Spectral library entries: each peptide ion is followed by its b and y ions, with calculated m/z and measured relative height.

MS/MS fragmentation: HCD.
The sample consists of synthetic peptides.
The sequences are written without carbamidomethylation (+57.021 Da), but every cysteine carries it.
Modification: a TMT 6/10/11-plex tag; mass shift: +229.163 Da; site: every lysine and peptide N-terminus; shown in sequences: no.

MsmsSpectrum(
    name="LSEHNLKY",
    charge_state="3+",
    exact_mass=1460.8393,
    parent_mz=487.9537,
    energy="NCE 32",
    data=[(182.081,90,"y1"),(343.254,40,"b1"),(348.698,609,"b4^2"),(405.719,809,"b5^2"),(430.286,100,"b2"),(452.266,50,"y5^2"),(462.261,110,"b6^2"),(539.339,649,"y2"),(559.329,999,"b3"),(652.423,440,"y3"),(696.388,210,"b4"),(766.466,410,"y4"),(810.431,40,"b5"),(903.525,20,"y5"),(923.515,30,"b6")]
)

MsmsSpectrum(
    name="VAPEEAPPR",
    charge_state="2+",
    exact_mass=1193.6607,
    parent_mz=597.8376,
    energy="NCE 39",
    data=[(175.119,240,"y1"),(272.172,70,"y2"),(329.239,799,"b1"),(369.224,330,"y3"),(398.203,40,"y7^2"),(400.276,779,"b2"),(440.262,999,"y4"),(497.328,30,"b3"),(569.304,270,"y5"),(626.371,300,"b4"),(698.347,40,"y6"),(755.414,719,"b5"),(795.400,529,"y7"),(826.451,609,"b6"),(866.437,539,"y8"),(923.504,40,"b7")]
)

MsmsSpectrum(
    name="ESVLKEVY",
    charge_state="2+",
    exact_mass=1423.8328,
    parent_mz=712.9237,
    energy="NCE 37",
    data=[(182.081,80,"y1"),(359.213,330,"b1"),(446.245,220,"b2"),(508.331,220,"b5^2"),(545.313,460,"b3"),(572.853,999,"b6^2"),(622.387,470,"b7^2"),(658.397,400,"b4"),(767.450,240,"y4"),(880.534,240,"y5"),(979.603,80,"y6"),(1066.635,280,"y7")]
)

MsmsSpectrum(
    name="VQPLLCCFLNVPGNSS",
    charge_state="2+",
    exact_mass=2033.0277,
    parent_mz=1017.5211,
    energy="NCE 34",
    data=[(193.082,20,"y2"),(307.125,30,"y3"),(329.239,60,"b1"),(364.146,20,"y4"),(457.297,220,"b2"),(461.199,999,"y5"),(554.350,10,"b3"),(560.267,50,"y6"),(667.434,150,"b4"),(780.518,230,"b5"),(940.549,100,"b6"),(1100.579,90,"b7"),(1247.648,110,"b8"),(1360.732,110,"b9"),(1474.775,230,"b10"),(1573.843,130,"b11")]
)

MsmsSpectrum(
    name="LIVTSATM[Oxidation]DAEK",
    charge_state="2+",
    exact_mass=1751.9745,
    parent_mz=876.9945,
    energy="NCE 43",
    data=[(343.254,999,"b1"),(376.276,280,"y1"),(456.338,599,"b2"),(505.318,80,"y2"),(555.407,240,"b3"),(576.355,250,"y3"),(656.454,110,"b4"),(691.382,50,"y4"),(743.486,60,"b5"),(814.524,30,"b6"),(915.571,20,"b7")]
)

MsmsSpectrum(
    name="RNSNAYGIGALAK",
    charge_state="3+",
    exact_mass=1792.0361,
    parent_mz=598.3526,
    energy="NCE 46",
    data=[(193.639,60,"b1^2"),(250.661,40,"b2^2"),(294.177,60,"b3^2"),(351.198,470,"b4^2"),(376.276,779,"y1"),(386.271,100,"b1"),(386.717,320,"b5^2"),(447.313,999,"y2"),(468.248,290,"b6^2"),(496.759,450,"b7^2"),(500.314,30,"b2"),(553.301,80,"b8^2"),(560.397,270,"y3"),(581.812,210,"b9^2"),(587.346,50,"b3"),(617.331,40,"b10^2"),(631.434,100,"y4"),(688.456,330,"y5"),(701.389,210,"b4"),(772.426,180,"b5"),(801.540,20,"y6"),(858.561,50,"y7"),(935.490,50,"b6"),(992.511,210,"b7"),(1162.617,20,"b9"),(1233.654,10,"b10")]
)

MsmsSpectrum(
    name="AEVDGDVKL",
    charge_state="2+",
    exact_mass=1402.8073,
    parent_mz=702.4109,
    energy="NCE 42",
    data=[(301.207,410,"b1"),(430.250,999,"b2"),(489.360,290,"y2"),(529.318,320,"b3"),(588.428,490,"y3"),(636.864,50,"b8^2"),(644.345,739,"b4"),(701.367,40,"b5"),(703.455,40,"y4"),(760.477,430,"y5"),(816.394,380,"b6"),(875.504,220,"y6"),(915.462,60,"b7"),(974.572,50,"y7"),(1103.615,30,"y8")]
)

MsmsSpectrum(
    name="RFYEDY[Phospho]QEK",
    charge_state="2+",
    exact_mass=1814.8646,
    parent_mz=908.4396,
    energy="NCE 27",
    data=[(376.276,350,"y1"),(386.271,330,"b1"),(505.318,50,"y2"),(533.340,140,"b2"),(696.403,110,"b3"),(825.446,210,"b4"),(876.407,999,"y4"),(940.473,819,"b5"),(991.434,140,"y5"),(1120.476,60,"y6"),(1283.539,100,"y7"),(1311.561,30,"b7"),(1430.608,210,"y8"),(1440.603,150,"b8")]
)

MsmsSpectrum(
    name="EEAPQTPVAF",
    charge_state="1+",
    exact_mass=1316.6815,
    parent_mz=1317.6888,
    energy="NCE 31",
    data=[(237.123,20,"y2"),(359.213,160,"b1"),(433.245,180,"y4"),(488.255,549,"b2"),(534.292,80,"y5"),(559.292,999,"b3"),(656.345,100,"b4"),(759.404,160,"y7"),(784.404,669,"b5"),(830.441,40,"y8"),(885.452,819,"b6"),(982.504,50,"b7"),(1081.573,250,"b8"),(1152.610,210,"b9")]
)

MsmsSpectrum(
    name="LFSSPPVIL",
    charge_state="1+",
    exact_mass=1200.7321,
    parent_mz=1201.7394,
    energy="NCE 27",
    data=[(343.254,130,"b1"),(441.307,30,"y4"),(490.323,200,"b2"),(538.360,999,"y5"),(577.355,290,"b3"),(625.392,30,"y6"),(664.387,909,"b4"),(761.440,30,"b5"),(859.492,20,"y8"),(957.561,280,"b7"),(1070.645,360,"b8")]
)

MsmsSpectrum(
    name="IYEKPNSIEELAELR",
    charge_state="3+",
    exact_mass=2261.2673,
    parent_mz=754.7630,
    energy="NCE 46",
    data=[(175.119,999,"y1"),(288.203,979,"y2"),(343.254,689,"b1"),(417.246,60,"y3"),(488.283,100,"y4"),(496.813,310,"b4^2"),(506.318,330,"b2"),(601.367,270,"y5"),(602.361,250,"b6^2"),(635.360,370,"b3"),(645.877,250,"b7^2"),(702.419,110,"b8^2"),(730.409,200,"y6"),(766.940,250,"b9^2"),(831.461,140,"b10^2"),(859.452,90,"y7"),(972.536,50,"y8"),(992.618,20,"b4"),(1059.568,150,"y9"),(1173.611,40,"y10"),(1270.664,210,"y11")]
)

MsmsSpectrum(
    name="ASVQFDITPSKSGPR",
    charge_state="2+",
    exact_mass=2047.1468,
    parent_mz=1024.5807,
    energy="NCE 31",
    data=[(175.119,100,"y1"),(272.172,60,"y2"),(301.207,350,"b1"),(329.193,100,"y3"),(388.239,410,"b2"),(416.225,90,"y4"),(487.308,400,"b3"),(586.353,230,"y9^2"),(615.366,430,"b4"),(717.401,80,"y11^2"),(762.435,260,"b5"),(773.483,60,"y5"),(781.430,70,"y12^2"),(830.965,70,"y13^2"),(860.488,60,"b12^2"),(874.481,120,"y14^2"),(877.462,999,"b6"),(957.568,569,"y7"),(990.546,330,"b7"),(1058.616,350,"y8"),(1091.593,310,"b8"),(1171.700,929,"y9"),(1286.727,380,"y10"),(1433.795,290,"y11"),(1561.854,340,"y12"),(1660.922,80,"y13"),(1747.954,130,"y14"),(1874.042,50,"b14")]
)